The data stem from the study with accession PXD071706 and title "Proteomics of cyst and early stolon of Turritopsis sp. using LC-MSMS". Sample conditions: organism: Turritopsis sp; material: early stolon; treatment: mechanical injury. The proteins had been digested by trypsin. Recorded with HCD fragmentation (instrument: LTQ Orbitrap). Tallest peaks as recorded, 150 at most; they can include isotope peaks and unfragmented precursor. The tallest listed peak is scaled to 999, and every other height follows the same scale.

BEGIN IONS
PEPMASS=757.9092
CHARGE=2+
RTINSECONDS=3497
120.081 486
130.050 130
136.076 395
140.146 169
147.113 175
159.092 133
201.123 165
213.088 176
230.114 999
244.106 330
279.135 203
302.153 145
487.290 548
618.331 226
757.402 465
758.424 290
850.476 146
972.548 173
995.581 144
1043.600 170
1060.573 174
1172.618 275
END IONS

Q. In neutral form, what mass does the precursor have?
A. Result 1513.804 Da; calc: (m/z − 1.00728) × 2.

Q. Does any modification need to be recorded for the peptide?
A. No modification to report.

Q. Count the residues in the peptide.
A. Residue count: 14.

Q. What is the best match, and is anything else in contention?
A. GWVEALQLMPVGSK [almost certain, 99%]

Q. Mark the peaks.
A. 487.290: y5+, 244.106: b2+, 1172.618: y11+, 618.331: y6+, 147.113: y1+, 972.548: y9+, 1043.600: y10+, 159.092: imm. W

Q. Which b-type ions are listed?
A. b2.